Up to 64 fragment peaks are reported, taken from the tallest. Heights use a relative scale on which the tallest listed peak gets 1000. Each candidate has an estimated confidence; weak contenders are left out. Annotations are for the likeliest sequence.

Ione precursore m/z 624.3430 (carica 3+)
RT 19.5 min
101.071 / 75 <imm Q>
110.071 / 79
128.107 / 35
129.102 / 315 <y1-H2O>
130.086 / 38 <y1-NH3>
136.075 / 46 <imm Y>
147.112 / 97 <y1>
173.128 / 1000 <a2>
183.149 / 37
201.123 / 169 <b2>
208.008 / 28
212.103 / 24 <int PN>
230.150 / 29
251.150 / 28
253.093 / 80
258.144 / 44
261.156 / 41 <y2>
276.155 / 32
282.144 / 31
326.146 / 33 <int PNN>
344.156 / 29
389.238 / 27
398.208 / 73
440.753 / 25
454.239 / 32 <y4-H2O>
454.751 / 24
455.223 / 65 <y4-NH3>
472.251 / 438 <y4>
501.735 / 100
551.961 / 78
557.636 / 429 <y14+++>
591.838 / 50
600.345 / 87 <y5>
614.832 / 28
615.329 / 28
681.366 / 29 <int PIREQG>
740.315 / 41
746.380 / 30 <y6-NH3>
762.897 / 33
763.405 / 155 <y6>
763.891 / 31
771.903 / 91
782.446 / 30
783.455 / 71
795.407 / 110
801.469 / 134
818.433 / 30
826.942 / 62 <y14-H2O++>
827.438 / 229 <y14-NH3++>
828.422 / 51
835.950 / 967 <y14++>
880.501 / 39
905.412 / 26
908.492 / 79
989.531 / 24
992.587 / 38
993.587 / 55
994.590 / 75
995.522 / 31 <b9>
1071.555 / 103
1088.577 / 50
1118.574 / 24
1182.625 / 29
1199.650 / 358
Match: TVPIREQGNIYKPNNK (90%)
Modified residues: none
Mass error: +0.6 ppm
Explained intensity: 65%
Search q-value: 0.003
Protein's organism: Homo sapiens
Precursor neutral mass: 1870.007 Da
Termini: one end was not made by the enzyme

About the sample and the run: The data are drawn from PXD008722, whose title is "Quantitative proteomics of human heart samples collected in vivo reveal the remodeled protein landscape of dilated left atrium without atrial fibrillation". Biological source: Homo sapiens. The sample: material: right atrium biopsy; clinical group: mitral valve regurgitation; fraction: 1. Digestion was done with trypsin. Precursors were fragmented using HCD; instrument: Q Exactive.